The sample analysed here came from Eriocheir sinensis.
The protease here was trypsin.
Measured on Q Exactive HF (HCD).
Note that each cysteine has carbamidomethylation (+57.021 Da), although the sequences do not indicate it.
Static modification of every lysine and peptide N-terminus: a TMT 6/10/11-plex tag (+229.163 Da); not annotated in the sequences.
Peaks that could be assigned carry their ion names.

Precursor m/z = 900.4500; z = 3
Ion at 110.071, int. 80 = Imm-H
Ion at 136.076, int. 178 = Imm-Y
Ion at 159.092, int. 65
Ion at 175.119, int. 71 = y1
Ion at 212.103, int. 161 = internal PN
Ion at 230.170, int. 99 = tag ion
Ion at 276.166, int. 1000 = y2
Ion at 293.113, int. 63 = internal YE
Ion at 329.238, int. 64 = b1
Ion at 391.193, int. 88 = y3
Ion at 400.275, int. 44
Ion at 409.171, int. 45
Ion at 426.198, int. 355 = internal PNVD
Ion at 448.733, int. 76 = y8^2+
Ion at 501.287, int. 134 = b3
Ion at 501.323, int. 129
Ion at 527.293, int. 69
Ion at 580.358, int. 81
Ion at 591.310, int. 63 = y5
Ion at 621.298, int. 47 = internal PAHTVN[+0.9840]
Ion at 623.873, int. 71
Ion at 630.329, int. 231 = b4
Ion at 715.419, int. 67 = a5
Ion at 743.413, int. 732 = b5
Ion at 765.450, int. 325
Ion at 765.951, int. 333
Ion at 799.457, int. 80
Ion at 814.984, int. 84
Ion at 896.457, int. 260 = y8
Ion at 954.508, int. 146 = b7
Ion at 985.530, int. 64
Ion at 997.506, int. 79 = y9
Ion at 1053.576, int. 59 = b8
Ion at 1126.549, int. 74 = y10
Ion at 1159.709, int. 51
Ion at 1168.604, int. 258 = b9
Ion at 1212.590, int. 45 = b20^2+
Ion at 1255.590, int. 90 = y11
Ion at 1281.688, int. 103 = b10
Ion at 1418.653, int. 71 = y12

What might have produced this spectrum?
VGDELPNVDLYEETPAHTVN[+0.9840]TR
P(correct): 99%
Could also be: n/a

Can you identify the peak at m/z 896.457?
m/z 896.457 is labelled y8, which refers to the last 8 residues (PAHTVNTR), charge 1+.